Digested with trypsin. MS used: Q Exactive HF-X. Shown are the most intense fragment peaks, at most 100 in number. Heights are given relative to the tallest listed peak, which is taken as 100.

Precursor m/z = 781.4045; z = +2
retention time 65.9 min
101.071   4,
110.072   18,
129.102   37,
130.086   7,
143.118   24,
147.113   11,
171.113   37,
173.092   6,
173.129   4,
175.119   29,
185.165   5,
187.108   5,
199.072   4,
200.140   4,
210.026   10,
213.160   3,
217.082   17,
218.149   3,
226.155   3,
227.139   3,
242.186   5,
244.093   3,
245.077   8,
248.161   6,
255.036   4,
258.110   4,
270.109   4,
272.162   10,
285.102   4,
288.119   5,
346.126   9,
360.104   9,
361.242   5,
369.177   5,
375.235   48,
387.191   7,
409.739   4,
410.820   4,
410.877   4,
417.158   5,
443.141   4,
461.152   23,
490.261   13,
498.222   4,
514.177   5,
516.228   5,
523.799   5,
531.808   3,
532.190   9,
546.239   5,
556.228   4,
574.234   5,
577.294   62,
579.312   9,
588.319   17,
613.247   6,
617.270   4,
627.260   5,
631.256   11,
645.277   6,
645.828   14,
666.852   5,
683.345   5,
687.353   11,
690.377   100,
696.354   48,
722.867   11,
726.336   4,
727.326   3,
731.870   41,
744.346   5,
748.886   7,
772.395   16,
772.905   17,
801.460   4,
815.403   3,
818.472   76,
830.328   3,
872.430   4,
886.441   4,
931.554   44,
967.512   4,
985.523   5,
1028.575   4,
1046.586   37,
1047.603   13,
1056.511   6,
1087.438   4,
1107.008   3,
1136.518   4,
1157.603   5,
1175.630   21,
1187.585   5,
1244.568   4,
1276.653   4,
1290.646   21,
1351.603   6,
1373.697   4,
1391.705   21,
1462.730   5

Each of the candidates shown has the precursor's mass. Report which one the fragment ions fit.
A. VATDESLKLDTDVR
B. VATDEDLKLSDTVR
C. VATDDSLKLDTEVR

Answer: B, VATDEDLKLSDTVR. Ion types: b and y; matched: 16 for A, 27 for B and 12 for C.

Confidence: almost certain, 99%
Interpreted peaks: y6 690.377 | y7 818.472 | y5 577.294 | y3 375.235 | y12^2+ 696.354 | y8 931.554 | y13^2+ 731.870 | y9 1046.586 | b2 171.113 | y1 175.119 | a2 143.118 | internal TDED 461.152 | y12 1391.705 | y11 1290.646 | y10 1175.630 | precursor-NH3^2+ 772.905 | internal TD 217.082 | y10^2+ 588.319 | precursor-H2O^2+ 772.395 | y11^2+ 645.828 | y4 490.261 | y12-H2O^2+ 687.353 | b6 631.256 | y13-H2O^2+ 722.867 | b3 272.162 | internal DED 360.104 | y10-H2O^2+ 579.312 | internal TDE 346.126 | internal DE 245.077 | b4 387.191 | b6-H2O 613.247 | internal AT 173.092 | y9^2+ 523.799 | y10-H2O 1157.603 | b11 1187.585 | b7 744.346 | b9 985.523 | b4-H2O 369.177 | internal LK 242.186 | b5 516.228 | y13 1462.730 | internal ATD 288.119 | b8 872.430 | y9-H2O 1028.575 | y7^2+ 409.739 | y7-NH3 801.460 | b7-H2O 726.336 | b5-H2O 498.222 | y12-H2O 1373.697 | internal TD-H2O 199.072 | internal ATD-H2O 270.109 | b9-H2O 967.512